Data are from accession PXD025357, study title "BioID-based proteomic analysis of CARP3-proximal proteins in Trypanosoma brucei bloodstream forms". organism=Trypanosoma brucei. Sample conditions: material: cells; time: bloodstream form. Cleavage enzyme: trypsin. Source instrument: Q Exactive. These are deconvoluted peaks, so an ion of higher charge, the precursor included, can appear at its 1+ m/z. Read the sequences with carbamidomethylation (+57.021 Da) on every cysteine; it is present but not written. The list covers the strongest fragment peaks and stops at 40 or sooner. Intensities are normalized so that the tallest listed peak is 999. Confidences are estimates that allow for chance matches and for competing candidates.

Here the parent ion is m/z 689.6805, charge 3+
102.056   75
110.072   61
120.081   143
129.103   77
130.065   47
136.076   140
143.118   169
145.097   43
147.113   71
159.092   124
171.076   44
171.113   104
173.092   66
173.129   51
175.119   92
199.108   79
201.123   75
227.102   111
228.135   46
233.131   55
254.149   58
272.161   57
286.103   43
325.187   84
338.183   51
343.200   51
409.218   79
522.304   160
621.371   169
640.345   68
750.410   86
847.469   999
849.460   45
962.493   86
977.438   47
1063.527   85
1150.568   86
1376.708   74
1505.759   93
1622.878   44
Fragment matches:
* 175.119 = y1 +R
* 338.183 = y2 +Y
* 409.218 = y3 +A
* 522.304 = y4 +L
* 621.371 = y5 +V
* 750.410 = y6 +E
* 847.469 = y7 +P
* 962.493 = y8 +D
* 1063.527 = y9 +T
* 1150.568 = y10 +S
* 171.113 = b2 +AV
* 272.161 = b3 +T
* 343.200 = b4 +A
* 254.149 = b3-H2O
* 325.187 = b4-H2O
* 143.118 = a2
* 145.097 = int(TA-CO)
* 173.092 = int(TA)
* 173.129 = int(VT-CO)
* 199.108 = int(PE-CO)
* 201.123 = int(VT)
* 227.102 = int(PE)
* 102.056 = imm(E)
* 136.076 = imm(Y)
Proposed sequence: AVTALSSDTASTDPEVLAYR - 0.99
Mass error: +1.4 ppm
Cleavages seen: 13 of 19
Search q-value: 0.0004
From protein: non-specific serine/threonine protein kinase (Tb09.160.4770, Q38ES8)
Protein positions: 383-402
Protein's organism: Trypanosoma brucei
Stretches of unproven order: A1-V2, L5-A10